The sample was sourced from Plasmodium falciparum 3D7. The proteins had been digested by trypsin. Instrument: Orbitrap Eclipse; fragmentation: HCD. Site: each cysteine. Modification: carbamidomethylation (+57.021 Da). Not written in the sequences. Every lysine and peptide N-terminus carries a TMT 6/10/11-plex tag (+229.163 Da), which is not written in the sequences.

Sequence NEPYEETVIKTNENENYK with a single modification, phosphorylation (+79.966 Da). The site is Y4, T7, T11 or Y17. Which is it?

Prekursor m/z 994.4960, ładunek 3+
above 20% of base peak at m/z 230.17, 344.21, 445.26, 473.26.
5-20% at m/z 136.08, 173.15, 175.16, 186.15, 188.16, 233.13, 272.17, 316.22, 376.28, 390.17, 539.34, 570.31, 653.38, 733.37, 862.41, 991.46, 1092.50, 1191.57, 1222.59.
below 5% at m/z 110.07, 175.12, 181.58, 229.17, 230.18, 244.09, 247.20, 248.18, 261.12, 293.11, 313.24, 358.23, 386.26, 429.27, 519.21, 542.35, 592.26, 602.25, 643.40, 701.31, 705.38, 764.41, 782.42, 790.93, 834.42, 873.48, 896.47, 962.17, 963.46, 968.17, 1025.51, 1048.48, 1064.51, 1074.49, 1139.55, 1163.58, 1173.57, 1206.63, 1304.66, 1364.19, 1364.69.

Placement on T11 fits b7 at 1092.50, b8 at 1191.57 and b9 at 1304.66; placement on T7 does not. y2 at 539.34, y3 at 653.38 and y5 at 896.47: consistent with T11, not with Y17. Take b5 at 862.41, b6 at 991.46 and b7 at 1092.50: this evidence fits T11 and not Y4. Answer: T11 (NEPYEETVIKT(+79.97)NENENYK).

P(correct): 99%
Peak annotations:
intact tag	230.17
b2	473.26
b1	344.21
a2	445.26
y1	376.28
a1	316.22
b5	862.41
y2	539.34
b6	991.46
y3	653.38
b7	1092.50
b4	733.37
imm Y	136.08
int. PY-28	233.13
b3	570.31
b8	1191.57
int. EPY	390.17
y8-98	1222.59
int. EPYE	519.21
y5	896.47
y7	1139.55
a4	705.38
a5	834.42
b7-18	1074.49
y4	782.42
int. PY	261.12
b8-18	1173.57
b9	1304.66
y6	1025.51
int. NE	244.09
int. YE	293.11
a6	963.46
y4-18	764.41
a8	1163.58
a7	1064.51